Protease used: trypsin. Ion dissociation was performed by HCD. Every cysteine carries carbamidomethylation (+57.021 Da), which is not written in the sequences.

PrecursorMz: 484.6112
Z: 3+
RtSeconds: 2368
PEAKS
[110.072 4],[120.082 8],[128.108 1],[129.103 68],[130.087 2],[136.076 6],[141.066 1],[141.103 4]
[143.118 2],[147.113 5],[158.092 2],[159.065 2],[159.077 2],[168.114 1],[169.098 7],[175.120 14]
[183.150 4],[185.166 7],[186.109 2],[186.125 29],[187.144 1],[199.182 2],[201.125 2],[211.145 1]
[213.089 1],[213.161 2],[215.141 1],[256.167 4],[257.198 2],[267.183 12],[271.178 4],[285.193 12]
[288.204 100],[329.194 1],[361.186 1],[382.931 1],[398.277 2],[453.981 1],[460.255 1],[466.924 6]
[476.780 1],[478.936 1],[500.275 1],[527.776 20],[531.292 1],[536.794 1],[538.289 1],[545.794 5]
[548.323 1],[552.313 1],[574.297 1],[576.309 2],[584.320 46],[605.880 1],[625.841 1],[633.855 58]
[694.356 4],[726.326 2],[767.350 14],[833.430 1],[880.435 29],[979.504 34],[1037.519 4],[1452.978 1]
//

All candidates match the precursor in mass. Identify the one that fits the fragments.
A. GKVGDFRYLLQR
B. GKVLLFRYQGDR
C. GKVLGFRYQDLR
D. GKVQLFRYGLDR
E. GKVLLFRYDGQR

The answer is C. The b and y ions that match come to 5 for A, 7 for B, 10 for C, 6 for D and 7 for E.

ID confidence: confident, 99%
Ions assigned:
120.082 → immonium F
136.076 → immonium Y
158.092 → y1-NH3
168.114 → b2-H2O
169.098 → b2-NH3
175.120 → y1
185.166 → int(VL-CO)
186.125 → b2
213.161 → int(VL)
257.198 → a3
267.183 → b3-H2O
271.178 → y2-NH3
285.193 → b3
288.204 → y2
398.277 → b4
478.936 → prec-NH3^3+
527.776 → y8^2+
531.292 → y4
574.297 → b10-NH3^2+
584.320 → y9^2+
633.855 → y10^2+
694.356 → y5
833.430 → y6-NH3
1037.519 → y8-NH3